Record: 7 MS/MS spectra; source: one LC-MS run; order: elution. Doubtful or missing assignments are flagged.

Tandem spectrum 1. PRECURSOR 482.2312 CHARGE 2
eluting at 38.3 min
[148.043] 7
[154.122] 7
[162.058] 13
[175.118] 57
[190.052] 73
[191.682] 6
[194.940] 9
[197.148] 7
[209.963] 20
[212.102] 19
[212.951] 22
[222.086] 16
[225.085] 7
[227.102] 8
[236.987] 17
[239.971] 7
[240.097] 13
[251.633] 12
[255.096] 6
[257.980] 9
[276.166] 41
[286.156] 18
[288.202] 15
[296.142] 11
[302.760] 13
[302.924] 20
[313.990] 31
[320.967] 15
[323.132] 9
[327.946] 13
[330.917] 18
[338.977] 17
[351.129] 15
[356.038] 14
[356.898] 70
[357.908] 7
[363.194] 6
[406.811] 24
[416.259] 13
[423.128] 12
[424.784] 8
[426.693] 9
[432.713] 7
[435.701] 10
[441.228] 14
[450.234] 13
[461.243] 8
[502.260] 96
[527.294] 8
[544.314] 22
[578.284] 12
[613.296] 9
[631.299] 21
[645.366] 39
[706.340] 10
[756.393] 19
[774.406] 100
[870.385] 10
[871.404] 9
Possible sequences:
1. (+42.01)-M(+15.99)ETQQLR	0.98
Peaks accounted for: y(6) (774.406), b(1) (190.052), y(1) (175.118), y(5) (645.366), y(4) (544.314), y(6)-18 (756.393), y(2) (288.202), parent-64^2 (450.234), a(1) (162.058), y(3) (416.259), y(4)-17 (527.294), b(2)-64 (255.096)

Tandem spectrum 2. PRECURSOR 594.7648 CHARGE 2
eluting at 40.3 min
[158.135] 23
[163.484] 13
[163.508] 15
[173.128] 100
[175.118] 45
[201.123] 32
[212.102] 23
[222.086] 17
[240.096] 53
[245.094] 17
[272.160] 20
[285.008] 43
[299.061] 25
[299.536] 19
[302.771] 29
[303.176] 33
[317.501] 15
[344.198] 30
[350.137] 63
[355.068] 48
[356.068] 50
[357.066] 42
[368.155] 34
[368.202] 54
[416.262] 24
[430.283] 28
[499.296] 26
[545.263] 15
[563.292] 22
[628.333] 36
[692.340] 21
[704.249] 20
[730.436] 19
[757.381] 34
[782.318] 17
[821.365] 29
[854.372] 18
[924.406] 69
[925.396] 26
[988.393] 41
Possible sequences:
1. (-17.03)-QQQEEM(+15.99)LQR	0.95
Peaks accounted for: b(3)-18 (350.137), b(2) (240.096), y(1) (175.118), y(5)-64 (628.333), y(6)-64 (757.381), b(3) (368.155), y(2) (303.176), y(6) (821.365), y(4)-64 (499.296), y(3) (416.262), a(2) (212.102), y(4) (563.292), y(5) (692.340), b(2)-18 (222.086)

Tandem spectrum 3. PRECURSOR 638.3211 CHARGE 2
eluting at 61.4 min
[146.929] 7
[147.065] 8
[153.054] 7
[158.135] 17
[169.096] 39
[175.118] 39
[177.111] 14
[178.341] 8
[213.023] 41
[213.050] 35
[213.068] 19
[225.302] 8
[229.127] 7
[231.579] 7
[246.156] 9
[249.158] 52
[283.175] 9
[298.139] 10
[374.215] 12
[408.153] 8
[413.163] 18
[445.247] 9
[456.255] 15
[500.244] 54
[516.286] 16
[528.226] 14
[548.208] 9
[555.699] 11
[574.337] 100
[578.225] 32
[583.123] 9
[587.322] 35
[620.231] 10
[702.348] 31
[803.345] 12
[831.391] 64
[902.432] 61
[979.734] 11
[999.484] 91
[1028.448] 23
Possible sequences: no reliable match

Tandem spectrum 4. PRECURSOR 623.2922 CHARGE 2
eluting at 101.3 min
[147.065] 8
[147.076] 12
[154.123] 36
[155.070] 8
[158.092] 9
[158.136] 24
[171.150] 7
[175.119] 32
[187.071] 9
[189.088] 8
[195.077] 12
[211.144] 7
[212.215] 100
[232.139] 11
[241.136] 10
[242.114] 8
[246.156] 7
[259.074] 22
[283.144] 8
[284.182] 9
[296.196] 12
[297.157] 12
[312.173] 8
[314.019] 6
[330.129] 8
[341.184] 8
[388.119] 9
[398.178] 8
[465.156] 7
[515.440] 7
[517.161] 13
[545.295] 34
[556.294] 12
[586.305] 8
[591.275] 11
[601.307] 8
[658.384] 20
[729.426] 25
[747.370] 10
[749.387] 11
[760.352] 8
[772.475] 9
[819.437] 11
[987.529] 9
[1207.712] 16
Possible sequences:
1. (-17.03)-QM(+15.99)EEALGELAR	0.95
Peaks accounted for: y(1) (175.119), y(7) (729.426), b(2) (259.074), y(6) (658.384), b(4) (517.161), b(2)-64 (195.077), b(3) (388.119), y(1)-17 (158.092), int. EEA (330.129), y(2) (246.156)

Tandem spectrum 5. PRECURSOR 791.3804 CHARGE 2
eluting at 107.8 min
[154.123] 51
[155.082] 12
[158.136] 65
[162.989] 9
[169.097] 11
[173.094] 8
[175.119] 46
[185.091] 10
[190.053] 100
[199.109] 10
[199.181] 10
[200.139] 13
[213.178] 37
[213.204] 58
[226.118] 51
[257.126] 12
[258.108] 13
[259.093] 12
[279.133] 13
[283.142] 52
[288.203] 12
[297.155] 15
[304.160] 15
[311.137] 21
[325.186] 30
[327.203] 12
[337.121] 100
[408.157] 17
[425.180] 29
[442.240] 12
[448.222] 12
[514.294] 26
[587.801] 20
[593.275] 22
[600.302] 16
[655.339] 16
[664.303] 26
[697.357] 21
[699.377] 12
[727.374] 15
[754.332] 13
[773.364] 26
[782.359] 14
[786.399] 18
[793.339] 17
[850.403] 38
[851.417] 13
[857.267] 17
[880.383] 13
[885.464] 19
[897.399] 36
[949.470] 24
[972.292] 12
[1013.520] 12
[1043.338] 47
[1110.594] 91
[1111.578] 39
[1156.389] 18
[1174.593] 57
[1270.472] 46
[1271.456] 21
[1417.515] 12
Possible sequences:
1. (+42.01)-M(+15.99)FAPQVSVASPM(+15.99)SR	0.85
Peaks accounted for: b(1) (190.053), b(2) (337.121), y(11)-64 (1110.594), y(11) (1174.593), y(1) (175.119), y(8) (850.403), int. PQV (325.186), y(6) (664.303), y(9) (949.470), y(5) (593.275), y(11)^2 (587.801), b(3) (408.157), int. APQ (297.155), parent-18^2 (782.359), y(4)-64 (442.240), y(7)-64 (699.377)

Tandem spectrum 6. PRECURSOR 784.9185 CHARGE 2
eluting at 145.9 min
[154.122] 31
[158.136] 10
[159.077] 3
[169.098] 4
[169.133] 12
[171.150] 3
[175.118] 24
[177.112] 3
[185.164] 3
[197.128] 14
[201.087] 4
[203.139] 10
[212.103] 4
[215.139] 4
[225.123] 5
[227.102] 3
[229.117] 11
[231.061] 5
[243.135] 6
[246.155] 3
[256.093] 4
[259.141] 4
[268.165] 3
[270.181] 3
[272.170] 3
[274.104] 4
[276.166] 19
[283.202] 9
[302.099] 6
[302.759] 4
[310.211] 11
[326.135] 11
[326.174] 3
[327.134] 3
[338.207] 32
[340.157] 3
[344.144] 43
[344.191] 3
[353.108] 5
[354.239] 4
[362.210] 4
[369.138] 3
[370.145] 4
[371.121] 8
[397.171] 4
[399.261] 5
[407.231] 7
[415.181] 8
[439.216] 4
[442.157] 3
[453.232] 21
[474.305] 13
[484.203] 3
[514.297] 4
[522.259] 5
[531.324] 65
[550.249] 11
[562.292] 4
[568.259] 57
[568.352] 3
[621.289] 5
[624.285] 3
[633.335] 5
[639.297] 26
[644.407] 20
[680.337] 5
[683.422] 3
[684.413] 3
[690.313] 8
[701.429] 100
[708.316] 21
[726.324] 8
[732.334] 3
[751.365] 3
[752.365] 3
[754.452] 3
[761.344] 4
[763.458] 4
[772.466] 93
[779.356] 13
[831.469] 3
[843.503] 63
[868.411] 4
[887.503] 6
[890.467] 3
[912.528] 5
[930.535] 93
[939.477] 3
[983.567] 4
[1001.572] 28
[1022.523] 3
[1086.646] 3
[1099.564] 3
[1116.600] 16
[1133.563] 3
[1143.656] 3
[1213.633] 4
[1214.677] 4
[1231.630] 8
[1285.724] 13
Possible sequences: not identified

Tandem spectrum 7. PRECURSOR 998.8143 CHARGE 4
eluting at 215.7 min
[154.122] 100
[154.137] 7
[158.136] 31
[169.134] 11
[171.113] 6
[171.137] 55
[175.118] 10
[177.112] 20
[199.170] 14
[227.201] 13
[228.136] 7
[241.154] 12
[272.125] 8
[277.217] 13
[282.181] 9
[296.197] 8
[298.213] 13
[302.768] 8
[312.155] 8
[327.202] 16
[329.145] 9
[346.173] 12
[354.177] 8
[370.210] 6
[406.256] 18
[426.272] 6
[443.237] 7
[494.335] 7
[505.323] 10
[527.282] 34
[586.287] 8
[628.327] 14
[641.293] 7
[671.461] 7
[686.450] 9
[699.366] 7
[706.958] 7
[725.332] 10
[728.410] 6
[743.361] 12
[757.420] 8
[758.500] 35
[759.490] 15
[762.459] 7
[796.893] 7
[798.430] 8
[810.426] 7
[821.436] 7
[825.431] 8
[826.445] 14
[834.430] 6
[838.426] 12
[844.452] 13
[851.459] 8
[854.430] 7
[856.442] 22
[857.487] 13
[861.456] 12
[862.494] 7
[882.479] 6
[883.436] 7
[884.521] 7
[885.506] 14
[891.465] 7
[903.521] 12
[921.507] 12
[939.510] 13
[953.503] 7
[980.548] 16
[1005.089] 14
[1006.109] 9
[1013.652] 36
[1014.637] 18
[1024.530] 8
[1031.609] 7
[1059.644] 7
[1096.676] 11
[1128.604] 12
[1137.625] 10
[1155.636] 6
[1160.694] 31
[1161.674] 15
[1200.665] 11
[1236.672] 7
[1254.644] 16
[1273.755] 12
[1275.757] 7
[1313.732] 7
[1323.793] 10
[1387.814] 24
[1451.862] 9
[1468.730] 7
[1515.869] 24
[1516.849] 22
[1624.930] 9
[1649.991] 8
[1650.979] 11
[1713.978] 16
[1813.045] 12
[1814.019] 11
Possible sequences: none found

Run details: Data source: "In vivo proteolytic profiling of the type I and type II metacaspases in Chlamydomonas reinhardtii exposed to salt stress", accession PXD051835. Organism(s): Chlamydomonas reinhardtii. Cell lysis, protein N-termini and lysines butyrylated with light (wild type) or heavy 13C4 (mutant) NHS-butyrate, 1:1 mixing, ArgC-like trypsin digestion, SCX N-terminal peptide enrichment, methionine oxidation; nanoLC C18, Q Exactive HF DDA top-8. The sample: material: cells; extract: N-terminal peptides enriched by strong cation exchange; mix: wild type (light label) and metacaspase mutant (heavy label). The proteins underwent trypsin digestion. The mass spectrometer used was Q Exactive HF, with HCD as the fragmentation method.